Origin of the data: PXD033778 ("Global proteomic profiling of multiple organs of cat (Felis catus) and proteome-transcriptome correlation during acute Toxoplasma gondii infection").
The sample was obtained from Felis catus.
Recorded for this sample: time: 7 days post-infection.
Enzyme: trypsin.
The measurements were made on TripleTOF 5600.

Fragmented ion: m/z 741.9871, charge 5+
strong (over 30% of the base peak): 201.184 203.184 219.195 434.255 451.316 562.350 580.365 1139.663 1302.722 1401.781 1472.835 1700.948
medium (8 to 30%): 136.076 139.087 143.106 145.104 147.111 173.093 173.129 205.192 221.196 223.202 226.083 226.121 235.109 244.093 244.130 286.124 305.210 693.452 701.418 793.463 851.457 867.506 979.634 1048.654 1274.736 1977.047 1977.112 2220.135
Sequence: [iTRAQ8plex]-EK[iTRAQ8plex]LC[Carbamidomethyl]YVALDFENEMATAASSSSLEK[iTRAQ8plex]
Confidence: 0.99
Also possible: none in contention
PTMs: an iTRAQ 8-plex tag on the N-terminus, an iTRAQ 8-plex tag on K2, carbamidomethylation on C4 and an iTRAQ 8-plex tag on K25
Formula: C140[13C]21H261N38[15N]3O53S2
Theoretical neutral mass: 3704.9045 Da
Error: -1.5 ppm
Matched intensity: 70%
Cleavages seen: 14 of 24
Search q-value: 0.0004
Measured neutral mass: 3704.899 Da
Residues whose order the peaks leave open: K2-L3, F10-E11, N12-E13, M14-S20
Labelled peaks: y1+ at 451.316, y2+ at 580.365, y3+ at 693.452, y5+ at 867.506, b1+ at 434.255, b3+ at 979.634, b4+ at 1139.663, b5+ at 1302.722, b6+ at 1401.781, b7+ at 1472.835, b8++ at 793.463, b9+ at 1700.948, b11+ at 1977.047, b13+ at 2220.135, y2-H2O+ at 562.350, a5+ at 1274.736, int(AT) at 173.093, int(EN-H2O) at 226.083, int(EN) at 244.093, int(ATA) at 244.130, imm(Y) at 136.076, whole tag at 305.210